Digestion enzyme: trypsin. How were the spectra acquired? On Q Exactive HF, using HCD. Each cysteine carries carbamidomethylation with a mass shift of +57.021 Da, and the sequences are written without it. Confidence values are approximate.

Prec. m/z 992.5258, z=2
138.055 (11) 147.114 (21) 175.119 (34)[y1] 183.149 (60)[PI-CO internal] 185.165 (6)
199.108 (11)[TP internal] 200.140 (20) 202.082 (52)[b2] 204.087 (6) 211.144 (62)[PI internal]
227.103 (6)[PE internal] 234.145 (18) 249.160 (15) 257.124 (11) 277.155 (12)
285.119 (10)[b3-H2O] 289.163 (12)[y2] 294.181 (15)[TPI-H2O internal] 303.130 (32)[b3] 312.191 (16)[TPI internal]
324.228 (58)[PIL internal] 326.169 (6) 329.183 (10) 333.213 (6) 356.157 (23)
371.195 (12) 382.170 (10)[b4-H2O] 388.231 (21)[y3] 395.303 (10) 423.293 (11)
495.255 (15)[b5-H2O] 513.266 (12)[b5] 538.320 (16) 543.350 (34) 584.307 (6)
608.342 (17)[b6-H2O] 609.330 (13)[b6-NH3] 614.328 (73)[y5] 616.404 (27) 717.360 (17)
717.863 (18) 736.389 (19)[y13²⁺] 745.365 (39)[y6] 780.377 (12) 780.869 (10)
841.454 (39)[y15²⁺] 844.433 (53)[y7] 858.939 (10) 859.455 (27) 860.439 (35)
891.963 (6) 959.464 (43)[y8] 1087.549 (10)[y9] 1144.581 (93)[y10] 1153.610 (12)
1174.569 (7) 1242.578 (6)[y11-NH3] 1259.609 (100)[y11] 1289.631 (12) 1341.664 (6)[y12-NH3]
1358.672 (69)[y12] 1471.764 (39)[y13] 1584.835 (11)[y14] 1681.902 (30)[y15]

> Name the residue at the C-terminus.
Arginine, symbol R.

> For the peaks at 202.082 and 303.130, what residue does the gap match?
The spacing comes out at 101.048. That corresponds to threonine (T), residue mass 101.048.

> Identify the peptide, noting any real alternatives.
SNTPILVDGKDVMPEVNR, 99%